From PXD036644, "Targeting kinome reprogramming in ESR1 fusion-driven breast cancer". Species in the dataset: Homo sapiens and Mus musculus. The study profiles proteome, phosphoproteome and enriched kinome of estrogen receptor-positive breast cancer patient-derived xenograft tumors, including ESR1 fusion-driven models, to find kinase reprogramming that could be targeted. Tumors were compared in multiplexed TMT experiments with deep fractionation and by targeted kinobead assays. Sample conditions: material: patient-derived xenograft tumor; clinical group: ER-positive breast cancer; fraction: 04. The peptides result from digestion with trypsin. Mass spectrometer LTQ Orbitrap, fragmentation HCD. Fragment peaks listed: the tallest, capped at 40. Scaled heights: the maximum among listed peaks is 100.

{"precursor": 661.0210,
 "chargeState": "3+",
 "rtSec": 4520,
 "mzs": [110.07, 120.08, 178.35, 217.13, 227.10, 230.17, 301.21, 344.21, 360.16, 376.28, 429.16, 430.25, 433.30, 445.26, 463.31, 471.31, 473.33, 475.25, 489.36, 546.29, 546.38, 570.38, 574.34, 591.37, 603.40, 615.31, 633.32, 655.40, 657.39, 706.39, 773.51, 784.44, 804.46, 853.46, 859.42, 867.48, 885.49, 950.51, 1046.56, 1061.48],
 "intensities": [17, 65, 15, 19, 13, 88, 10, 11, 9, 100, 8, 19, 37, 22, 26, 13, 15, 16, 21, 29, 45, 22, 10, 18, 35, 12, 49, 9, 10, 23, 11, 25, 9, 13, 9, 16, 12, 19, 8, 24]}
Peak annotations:
- 120.08: immonium F
- 227.10: internal PE
- 230.17: whole tag
- 344.21: b1+
- 376.28: y1+
- 429.16: internal PESD
- 475.25: b2+
- 489.36: y2+
- 546.29: b3+
- 603.40: y3+
- 615.31: b4-H2O+
- 633.32: b4+
- 773.51: y5+
- 859.42: b6+
- 1061.48: b8+
Proposed peptides:
1. [TMT6plex]-NMASPESDFGINLK[TMT6plex]	confident
Calculated monoisotopic mass: 1980.0392 Da
Precursor error: +1.0 ppm
Explained intensity: 53%
Source protein: Neuroblast differentiation-associated protein AHNAK (AHNAK, Q09666)
Location: 5549-5562
Taxon: Homo sapiens
Peptide ends: one end was not made by the enzyme
Order not shown by the fragments: P5-E6, S7-D8, G10-I11